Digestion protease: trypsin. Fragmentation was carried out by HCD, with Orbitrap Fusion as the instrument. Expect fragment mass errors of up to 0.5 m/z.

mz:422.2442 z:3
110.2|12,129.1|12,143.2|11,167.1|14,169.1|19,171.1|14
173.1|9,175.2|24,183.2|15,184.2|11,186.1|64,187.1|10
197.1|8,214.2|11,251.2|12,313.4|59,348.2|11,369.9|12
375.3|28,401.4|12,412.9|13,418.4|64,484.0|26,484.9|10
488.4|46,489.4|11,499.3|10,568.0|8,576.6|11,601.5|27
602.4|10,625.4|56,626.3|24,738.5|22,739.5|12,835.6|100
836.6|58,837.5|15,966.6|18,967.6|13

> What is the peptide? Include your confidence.
LGQMPLHISLR
Probability correct: 0.99
Not ruled out: none in contention

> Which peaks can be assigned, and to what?
835.6 → y7
418.4 → y7^2
313.4 → y5^2
836.6 → y7 iso1
625.4 → y5
488.4 → y4
375.3 → y3
484.0 → y8^2
626.3 → y5 iso1
175.2 → y1
738.5 → y6
966.6 → y8
171.1 → b2
967.6 → y8 iso1
110.2 → immonium H
369.9 → y6^2
739.5 → y6 iso1
143.2 → a2
576.6 → y10^2

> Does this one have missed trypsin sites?
No, none.

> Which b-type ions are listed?
b2.